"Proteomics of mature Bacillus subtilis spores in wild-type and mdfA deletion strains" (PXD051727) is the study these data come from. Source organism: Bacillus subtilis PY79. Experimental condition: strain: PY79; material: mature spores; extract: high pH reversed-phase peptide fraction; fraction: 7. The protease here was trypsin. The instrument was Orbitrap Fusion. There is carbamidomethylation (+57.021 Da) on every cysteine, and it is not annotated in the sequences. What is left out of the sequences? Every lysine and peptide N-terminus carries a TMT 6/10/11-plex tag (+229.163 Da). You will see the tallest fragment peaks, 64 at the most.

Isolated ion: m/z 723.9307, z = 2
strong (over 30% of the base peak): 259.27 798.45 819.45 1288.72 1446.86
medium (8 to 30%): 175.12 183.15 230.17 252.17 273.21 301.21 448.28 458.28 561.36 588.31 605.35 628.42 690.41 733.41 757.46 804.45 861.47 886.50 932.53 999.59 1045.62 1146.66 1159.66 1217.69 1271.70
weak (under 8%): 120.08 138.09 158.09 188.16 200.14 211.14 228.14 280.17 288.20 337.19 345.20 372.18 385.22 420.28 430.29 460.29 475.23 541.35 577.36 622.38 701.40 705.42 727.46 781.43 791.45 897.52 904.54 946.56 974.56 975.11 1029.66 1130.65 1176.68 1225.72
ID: AFLEELLNIR (99%)
Formula: C64[13C]4H112N15[15N]O18; Share of listed intensity explained: 47%; Cleavages seen: 9 of 9; Protein match: 3-dehydroquinate synthase (aroB, A3F3H1); Order not fixed by the main ion series: none
Marked peaks:
120.08  immonium F
158.09  y1-NH3
175.12  y1
230.17  intact tag
273.21  a1
288.20  y2
301.21  b1
372.18  int(LEE)
385.22  y3-NH3
420.28  a2
448.28  b2
561.36  b3
628.42  y5
690.41  b4
757.46  y6
791.45  a5
819.45  b5
886.50  y7
904.54  a6
932.53  b6
999.59  y8
1045.62  b7
1146.66  y9
1159.66  b8
1446.86  p